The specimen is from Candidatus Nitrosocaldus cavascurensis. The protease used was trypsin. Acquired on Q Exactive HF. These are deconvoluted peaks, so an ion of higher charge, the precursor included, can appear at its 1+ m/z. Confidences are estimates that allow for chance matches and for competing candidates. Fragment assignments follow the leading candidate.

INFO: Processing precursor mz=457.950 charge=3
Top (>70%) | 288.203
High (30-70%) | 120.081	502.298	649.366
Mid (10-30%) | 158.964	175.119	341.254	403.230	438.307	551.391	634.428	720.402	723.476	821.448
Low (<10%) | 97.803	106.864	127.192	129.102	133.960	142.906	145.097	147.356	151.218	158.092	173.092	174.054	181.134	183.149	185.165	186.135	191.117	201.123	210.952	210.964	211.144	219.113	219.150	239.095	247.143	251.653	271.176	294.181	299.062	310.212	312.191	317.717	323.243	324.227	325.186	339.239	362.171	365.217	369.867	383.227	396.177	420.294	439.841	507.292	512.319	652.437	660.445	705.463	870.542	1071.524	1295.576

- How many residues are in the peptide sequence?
  The peptide has 12 residues.

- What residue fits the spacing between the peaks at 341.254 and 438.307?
  The gap amounts to 97.053; the matching residue is proline (P) at residue mass 97.053.

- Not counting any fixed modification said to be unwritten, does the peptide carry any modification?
  Nope.

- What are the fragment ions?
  {"y1 +R": 175.119, "y2 +I": 288.203, "y3 +D": 403.230, "y4 +V": 502.298, "y4^2": 251.653, "y5 +F": 649.366, "y5^2": 325.186, "y6 +A": 720.402, "y7 +T": 821.448, "b3 +KLV": 341.254, "b4 +P": 438.307, "b5 +L": 551.391, "b6 +T": 652.437, "b7 +A": 723.476, "b8 +F": 870.542, "y1-NH3": 158.092, "y2-NH3": 271.176, "y9-H2O^2": 507.292, "b3-H2O": 323.243, "b3-NH3": 324.227, "b4-H2O": 420.294, "b4-NH3^2": 211.144, "b6-H2O": 634.428, "b6-H2O^2": 317.717, "b7-H2O": 705.463, "TA-CO internal": 145.097, "TA internal": 173.092, "AF-CO internal": 191.117, "AF internal": 219.113, "FV-CO internal": 219.150, "FV internal": 247.143, "PLT-H2O internal": 294.181, "LVP internal": 310.212, "PLT internal": 312.191, "FVD internal": 362.171, "PLTA internal": 383.227, "imm. F": 120.081}

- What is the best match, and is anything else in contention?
  KLVPLTAFVDIR (99%)

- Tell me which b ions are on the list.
  b3, b4, b5, b6, b7 and b8.

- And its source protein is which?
  7,8-dihydro-6-hydroxymethylpterin dimethyltransferase (NCAV_1734, A0A2K5ATD6), residues 373 to 384.